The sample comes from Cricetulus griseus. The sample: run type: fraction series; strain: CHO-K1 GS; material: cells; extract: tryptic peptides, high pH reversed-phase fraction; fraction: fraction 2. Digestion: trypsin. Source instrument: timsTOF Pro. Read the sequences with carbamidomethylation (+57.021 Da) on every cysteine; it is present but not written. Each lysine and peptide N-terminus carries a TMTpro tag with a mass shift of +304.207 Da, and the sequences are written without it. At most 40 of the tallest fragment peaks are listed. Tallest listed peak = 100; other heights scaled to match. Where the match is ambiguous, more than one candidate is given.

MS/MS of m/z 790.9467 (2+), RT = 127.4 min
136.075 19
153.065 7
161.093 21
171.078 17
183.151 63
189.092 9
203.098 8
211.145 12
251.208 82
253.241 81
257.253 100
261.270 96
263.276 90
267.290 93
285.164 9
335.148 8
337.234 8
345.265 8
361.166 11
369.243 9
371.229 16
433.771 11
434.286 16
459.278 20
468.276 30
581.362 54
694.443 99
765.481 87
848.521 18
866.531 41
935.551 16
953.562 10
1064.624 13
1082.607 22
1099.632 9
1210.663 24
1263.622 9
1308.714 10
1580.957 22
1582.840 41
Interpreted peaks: 161.093 (y2); 371.229 (y4); 468.276 (b1); 581.362 (b2); 694.443 (b3); 765.481 (b4); 866.531 (b5); 953.562 (b6); 1082.607 (b7); 1210.663 (b8); 848.521 (b5-H2O); 935.551 (b6-H2O); 136.075 (immonium Y)
Leading candidate: YLIATSEQPIAA
Estimated confidence: very strong, 99%
Also possible: none
Mods: only the fixed ones | Elemental formula: C66[13C]7H118N14[15N]2O22 | Precursor error: +0.4 ppm | Share of listed intensity explained: 35% | Bonds covered: 9 of 11 | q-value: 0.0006 | Protein: Serine--tRNA ligase, cytoplasmic (SARS1, P26636) | Residues: 267-278 | Organism: Cricetulus griseus | Peptide ends: one end was not made by the enzyme | Residues the ladder does not order: P9-I10